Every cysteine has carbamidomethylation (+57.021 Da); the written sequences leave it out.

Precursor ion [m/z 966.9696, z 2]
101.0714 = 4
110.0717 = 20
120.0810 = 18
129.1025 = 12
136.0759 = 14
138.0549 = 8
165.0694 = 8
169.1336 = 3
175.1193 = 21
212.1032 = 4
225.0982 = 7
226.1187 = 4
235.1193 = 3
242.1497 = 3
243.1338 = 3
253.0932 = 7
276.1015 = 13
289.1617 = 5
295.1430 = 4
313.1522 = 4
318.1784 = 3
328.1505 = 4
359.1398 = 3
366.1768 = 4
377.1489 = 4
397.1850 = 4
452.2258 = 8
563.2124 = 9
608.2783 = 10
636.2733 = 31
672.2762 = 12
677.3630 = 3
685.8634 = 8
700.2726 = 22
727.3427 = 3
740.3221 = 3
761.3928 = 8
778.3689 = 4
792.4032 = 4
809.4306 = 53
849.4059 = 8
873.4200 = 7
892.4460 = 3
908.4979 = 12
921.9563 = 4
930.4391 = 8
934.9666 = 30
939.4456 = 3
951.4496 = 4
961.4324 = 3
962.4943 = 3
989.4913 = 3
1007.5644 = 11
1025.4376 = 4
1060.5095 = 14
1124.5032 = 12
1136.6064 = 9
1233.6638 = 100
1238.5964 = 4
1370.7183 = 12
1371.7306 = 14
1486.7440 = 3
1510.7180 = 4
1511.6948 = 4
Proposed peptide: M[Oxidation]QTADHPEVVPFLYNR
Match probability: 0.99
Calculated mass: 1931.9200 Da | Precursor mass error: +2.4 ppm | Explained intensity: 77% | Backbone bonds with an ion: 11 of 15 | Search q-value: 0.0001 | Protein match: Death domain-associated protein 6 (DAXX, Q9UER7) | Residues: 76-91
Peak assignments:
101.0714 = 4 <Q immonium>
110.0717 = 20 <H immonium>
120.0810 = 18 <F immonium>
129.1025 = 12 <unknown>
136.0759 = 14 <Y immonium>
138.0549 = 8 <unknown>
165.0694 = 8 <unknown>
169.1336 = 3 <unknown>
175.1193 = 21 <y1>
212.1032 = 4 <b2-CH4SO>
225.0982 = 7 <internal-DH-CO>
226.1187 = 4 <unknown>
235.1193 = 3 <internal-HP>
242.1497 = 3 <unknown>
243.1338 = 3 <unknown>
253.0932 = 7 <internal-DH>
276.1015 = 13 <b2>
289.1617 = 5 <y2>
295.1430 = 4 <unknown>
313.1522 = 4 <b3-CH4SO>
318.1784 = 3 <unknown>
328.1505 = 4 <unknown>
359.1398 = 3 <b3-H2O>
366.1768 = 4 <unknown>
377.1489 = 4 <b3>
397.1850 = 4 <unknown>
452.2258 = 8 <y3>
563.2124 = 9 <b5>
608.2783 = 10 <unknown>
636.2733 = 31 <b6-CH4SO>
672.2762 = 12 <a6>
677.3630 = 3 <unknown>
685.8634 = 8 <y11²⁺>
700.2726 = 22 <b6>
727.3427 = 3 <unknown>
740.3221 = 3 <unknown>
761.3928 = 8 <unknown>
778.3689 = 4 <unknown>
792.4032 = 4 <y6-NH3>
809.4306 = 53 <y6>
849.4059 = 8 <unknown>
873.4200 = 7 <unknown>
892.4460 = 3 <unknown>
908.4979 = 12 <y7>
921.9563 = 4 <unknown>
930.4391 = 8 <unknown>
934.9666 = 30 <p-CH4SO²⁺>
939.4456 = 3 <unknown>
951.4496 = 4 <unknown>
961.4324 = 3 <b9-CH4SO>
962.4943 = 3 <unknown>
989.4913 = 3 <unknown>
1007.5644 = 11 <y8>
1025.4376 = 4 <b9>
1060.5095 = 14 <b10-CH4SO>
1124.5032 = 12 <b10>
1136.6064 = 9 <y9>
1233.6638 = 100 <y10>
1238.5964 = 4 <unknown>
1370.7183 = 12 <y11>
1371.7306 = 14 <y11 13C>
1486.7440 = 3 <unknown>
1510.7180 = 4 <unknown>
1511.6948 = 4 <unknown>

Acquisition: Sample conditions: material: SDS-PAGE gel band of immunoprecipitate; treatment: immunoprecipitation with monoclonal antibody; extract: antibody pull-down, in-gel digest. Proteins were digested with trypsin. How were the ions fragmented? By HCD.